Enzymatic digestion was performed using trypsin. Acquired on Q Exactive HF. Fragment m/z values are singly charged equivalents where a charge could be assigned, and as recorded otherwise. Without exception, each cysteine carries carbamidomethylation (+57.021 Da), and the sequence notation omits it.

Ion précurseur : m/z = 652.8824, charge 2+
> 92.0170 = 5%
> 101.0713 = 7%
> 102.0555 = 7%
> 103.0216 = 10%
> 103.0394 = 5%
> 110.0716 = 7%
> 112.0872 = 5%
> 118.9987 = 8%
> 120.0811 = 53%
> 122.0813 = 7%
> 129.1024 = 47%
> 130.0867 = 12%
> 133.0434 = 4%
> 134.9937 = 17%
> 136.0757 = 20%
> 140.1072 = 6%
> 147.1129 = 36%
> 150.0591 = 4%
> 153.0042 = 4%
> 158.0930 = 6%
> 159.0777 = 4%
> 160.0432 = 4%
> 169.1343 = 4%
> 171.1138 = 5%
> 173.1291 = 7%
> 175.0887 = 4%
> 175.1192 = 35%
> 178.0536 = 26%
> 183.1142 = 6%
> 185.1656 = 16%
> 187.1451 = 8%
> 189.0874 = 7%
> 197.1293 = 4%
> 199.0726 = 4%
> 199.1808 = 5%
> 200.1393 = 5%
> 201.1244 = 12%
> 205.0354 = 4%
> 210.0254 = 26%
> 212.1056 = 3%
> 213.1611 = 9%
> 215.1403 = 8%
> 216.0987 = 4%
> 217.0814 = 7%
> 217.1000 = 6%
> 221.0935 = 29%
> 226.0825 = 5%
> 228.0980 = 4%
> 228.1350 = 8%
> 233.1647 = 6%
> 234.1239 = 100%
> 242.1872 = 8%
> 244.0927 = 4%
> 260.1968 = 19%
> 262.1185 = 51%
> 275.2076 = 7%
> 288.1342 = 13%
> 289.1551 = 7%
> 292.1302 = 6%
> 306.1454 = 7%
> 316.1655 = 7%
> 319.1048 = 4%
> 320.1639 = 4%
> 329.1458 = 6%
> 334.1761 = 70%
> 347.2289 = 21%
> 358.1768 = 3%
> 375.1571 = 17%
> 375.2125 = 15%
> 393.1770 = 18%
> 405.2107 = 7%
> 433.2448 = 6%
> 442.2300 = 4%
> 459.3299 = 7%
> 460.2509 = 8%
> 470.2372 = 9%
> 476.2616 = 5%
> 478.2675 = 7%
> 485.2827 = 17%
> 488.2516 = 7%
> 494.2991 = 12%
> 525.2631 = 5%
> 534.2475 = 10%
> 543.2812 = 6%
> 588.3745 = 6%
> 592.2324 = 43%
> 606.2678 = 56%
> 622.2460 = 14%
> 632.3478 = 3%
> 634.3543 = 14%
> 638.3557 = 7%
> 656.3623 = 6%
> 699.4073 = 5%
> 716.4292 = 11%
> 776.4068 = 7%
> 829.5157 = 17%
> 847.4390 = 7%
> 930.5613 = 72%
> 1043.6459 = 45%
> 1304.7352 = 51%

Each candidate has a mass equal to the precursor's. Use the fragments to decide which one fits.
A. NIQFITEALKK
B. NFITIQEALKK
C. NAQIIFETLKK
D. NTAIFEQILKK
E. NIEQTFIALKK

The answer is B.

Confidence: almost certain
Ions assigned:
  101.0713 Imm-Q
  102.0555 Imm-E
  120.0811 Imm-F
  129.1024 y1-H2O
  130.0867 y1-NH3
  147.1129 y1
  234.1239 a2
  262.1185 b2
  275.2076 y2
  329.1458 int QEA
  358.1768 b3-NH3
  442.2300 int IQEA
  459.3299 y4
  588.3745 y5
  699.4073 y6-NH3
  716.4292 y6
  829.5157 y7
  930.5613 y8
  1043.6459 y9